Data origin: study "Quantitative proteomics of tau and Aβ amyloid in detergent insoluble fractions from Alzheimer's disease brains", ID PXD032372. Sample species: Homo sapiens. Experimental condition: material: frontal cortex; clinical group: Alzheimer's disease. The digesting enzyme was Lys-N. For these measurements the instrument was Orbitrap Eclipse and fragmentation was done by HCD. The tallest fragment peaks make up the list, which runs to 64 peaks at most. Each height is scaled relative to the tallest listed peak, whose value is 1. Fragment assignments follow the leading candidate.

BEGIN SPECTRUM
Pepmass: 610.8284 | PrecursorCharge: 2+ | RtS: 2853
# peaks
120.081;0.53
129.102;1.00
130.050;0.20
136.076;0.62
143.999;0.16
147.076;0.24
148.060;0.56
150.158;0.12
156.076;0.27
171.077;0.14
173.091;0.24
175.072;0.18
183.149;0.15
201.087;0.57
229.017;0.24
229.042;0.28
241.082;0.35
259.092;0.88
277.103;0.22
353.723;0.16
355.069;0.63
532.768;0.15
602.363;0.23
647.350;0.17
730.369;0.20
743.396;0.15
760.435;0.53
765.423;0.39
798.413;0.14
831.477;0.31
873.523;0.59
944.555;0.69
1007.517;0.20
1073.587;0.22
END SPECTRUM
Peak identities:
120.081,F immonium
130.050,y1-H2O
148.060,y1
173.091,int(AE-CO)
201.087,int(AE)
259.092,y2-H2O
277.103,y2
647.350,b5
760.435,b6
873.523,b7
944.555,b8
1073.587,b9
Likeliest peptide: KKFDQLLAEE
P(correct): 0.99
Modifications: none | Monoisotopic mass: 1219.6449 Da | Share of listed intensity explained: 46% | Bonds covered: 5 of 9 | Observed mass: 1219.642 Da | Order not shown by the fragments: K1-Q5